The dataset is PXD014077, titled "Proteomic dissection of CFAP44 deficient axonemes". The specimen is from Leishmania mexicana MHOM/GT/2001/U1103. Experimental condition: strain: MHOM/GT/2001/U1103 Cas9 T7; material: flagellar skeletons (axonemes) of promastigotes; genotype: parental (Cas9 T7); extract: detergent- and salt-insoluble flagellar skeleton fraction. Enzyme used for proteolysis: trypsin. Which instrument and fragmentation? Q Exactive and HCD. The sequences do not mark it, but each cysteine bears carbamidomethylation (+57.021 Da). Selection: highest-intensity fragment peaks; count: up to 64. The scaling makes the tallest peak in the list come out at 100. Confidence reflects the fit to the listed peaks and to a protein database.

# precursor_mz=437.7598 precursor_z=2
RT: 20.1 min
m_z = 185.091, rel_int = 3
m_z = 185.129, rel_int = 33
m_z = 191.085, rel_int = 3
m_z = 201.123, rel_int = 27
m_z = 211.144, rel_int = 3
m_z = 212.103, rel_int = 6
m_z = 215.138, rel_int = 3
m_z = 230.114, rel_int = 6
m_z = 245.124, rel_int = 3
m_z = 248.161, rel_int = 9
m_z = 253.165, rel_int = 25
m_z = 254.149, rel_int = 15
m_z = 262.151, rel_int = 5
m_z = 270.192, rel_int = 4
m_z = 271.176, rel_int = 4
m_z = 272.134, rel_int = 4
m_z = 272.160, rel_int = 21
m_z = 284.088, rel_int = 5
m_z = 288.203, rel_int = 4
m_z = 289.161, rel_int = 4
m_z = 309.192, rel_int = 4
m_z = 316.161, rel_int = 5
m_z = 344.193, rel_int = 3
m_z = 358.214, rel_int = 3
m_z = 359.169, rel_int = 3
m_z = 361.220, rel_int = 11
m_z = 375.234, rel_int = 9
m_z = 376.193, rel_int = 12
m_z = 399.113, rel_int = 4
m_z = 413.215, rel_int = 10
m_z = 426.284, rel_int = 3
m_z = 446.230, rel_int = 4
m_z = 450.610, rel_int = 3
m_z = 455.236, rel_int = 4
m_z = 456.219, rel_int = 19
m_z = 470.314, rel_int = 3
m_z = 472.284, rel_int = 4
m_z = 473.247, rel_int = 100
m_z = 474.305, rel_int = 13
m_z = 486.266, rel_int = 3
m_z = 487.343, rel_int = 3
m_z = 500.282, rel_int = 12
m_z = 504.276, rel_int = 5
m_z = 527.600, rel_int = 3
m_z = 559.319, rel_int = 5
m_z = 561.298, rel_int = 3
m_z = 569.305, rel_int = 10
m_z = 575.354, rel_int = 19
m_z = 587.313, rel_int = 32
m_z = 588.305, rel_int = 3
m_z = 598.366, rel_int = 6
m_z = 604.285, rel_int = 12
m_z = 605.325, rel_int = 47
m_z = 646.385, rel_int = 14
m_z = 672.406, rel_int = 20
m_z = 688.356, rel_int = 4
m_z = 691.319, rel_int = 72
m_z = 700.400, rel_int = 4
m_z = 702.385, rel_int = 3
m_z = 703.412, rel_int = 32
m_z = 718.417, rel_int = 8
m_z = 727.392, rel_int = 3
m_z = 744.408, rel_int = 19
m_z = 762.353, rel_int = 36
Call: LRTESLR, confident
Modified residues: none
Molecular formula: C36H67N13O12
Calculated mass: 873.5032 Da
Mass error: +2.1 ppm
Explained intensity: 24%
Bonds covered: 5 of 6
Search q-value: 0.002
Observed mass: 873.505 Da
Stretches of unproven order: L1-R2
Marked peaks: 253.165 -> b2-NH3, 270.192 -> b2, 271.176 -> y2-NH3, 288.203 -> y2, 375.234 -> y3, 472.284 -> a4, 486.266 -> y4-H2O, 500.282 -> b4, 504.276 -> y4, 559.319 -> a5, 569.305 -> b5-H2O, 587.313 -> b5, 605.325 -> y5, 672.406 -> a6, 700.400 -> b6